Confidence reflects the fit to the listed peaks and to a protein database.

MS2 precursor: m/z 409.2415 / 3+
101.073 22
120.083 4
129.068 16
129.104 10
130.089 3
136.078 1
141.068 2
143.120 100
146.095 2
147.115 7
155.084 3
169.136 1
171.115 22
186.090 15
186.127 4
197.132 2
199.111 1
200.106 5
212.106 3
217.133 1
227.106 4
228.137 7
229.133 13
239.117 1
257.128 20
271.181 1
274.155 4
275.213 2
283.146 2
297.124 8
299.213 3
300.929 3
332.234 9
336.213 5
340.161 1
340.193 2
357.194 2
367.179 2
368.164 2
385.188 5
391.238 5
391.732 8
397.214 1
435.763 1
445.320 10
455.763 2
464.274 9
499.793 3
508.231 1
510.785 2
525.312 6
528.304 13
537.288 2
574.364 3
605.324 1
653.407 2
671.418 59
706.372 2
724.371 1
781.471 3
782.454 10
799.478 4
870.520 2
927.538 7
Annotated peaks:
143.120 → a2
671.418 → y6
101.073 → immonium Q
171.115 → b2
257.128 → int(GAQ)
129.068 → int(GA)
186.090 → int(GAG)
528.304 → y11²⁺
782.454 → y7-NH3
129.104 → y1-H2O
445.320 → y4
332.234 → y3
464.274 → y9²⁺
391.732 → y7-NH3²⁺
147.115 → y1
228.137 → b3
927.538 → y9
525.312 → int(PEIGK)
391.238 → y7-H2O²⁺
200.106 → int(AQ)
336.213 → y6²⁺
227.106 → int(PE)
799.478 → y7
186.127 → int(GK)
130.089 → y1-NH3
499.793 → y10²⁺
781.471 → y7-H2O
299.213 → int(IGK)
574.364 → y5
340.193 → int(PEI)
455.763 → y9-NH3²⁺
653.407 → y6-H2O
275.213 → y2
870.520 → y8
537.288 → b7-H2O
199.111 → int(PE-CO)
397.214 → int(PEIG)
435.763 → y8²⁺
Hits:
1. GLGAGAQPEIGKK (99%)
Modifications: none | Monoisotopic mass: 1224.6826 Da | Protein: Cell division protein FtsZ (ftsZ, A0A1D2K4K9) | Location: 68-80 | Protein's organism: Brochothrix thermosphacta | Observed mass: 1224.703 Da

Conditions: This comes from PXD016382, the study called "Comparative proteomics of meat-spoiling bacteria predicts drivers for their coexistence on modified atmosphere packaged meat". The sample: material: bacterial cells; medium: meat simulation medium; time: exponential growth phase. enzyme=trypsin. The peptide ions were fragmented by HCD; the mass spectrometer was Q Exactive HF-X.